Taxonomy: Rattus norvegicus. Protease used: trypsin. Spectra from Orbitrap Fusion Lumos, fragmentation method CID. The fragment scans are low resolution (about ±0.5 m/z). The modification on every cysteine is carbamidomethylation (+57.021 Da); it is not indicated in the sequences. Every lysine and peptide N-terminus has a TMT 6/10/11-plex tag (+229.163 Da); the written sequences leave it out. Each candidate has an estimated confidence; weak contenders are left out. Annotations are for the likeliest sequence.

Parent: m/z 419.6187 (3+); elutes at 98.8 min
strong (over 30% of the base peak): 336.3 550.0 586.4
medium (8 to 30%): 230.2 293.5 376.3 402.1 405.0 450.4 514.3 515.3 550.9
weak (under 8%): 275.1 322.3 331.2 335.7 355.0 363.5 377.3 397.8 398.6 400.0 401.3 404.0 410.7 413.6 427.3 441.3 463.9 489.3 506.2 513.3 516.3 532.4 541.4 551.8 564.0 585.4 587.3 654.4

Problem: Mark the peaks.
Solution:
m/z 331.2: b1
m/z 336.3: b4(2+)
m/z 376.3: y1
m/z 377.3: y1 iso1
m/z 402.1: b2
m/z 441.3: b6(2+)
m/z 463.9: y6(2+)
m/z 489.3: y2
m/z 515.3: b3
m/z 516.3: b3 iso1
m/z 586.4: y3
m/z 587.3: y3 iso1

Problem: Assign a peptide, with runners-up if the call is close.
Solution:
- TALRPLK (very likely, 95%)
- TAIRPLK (long shot, 5%)

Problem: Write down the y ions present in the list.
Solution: y1, y2, y3 and y6.

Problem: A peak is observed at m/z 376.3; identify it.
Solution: The signal at m/z 376.3 corresponds to y1, namely the last residue (K), charge 1+.

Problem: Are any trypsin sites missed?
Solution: Zero.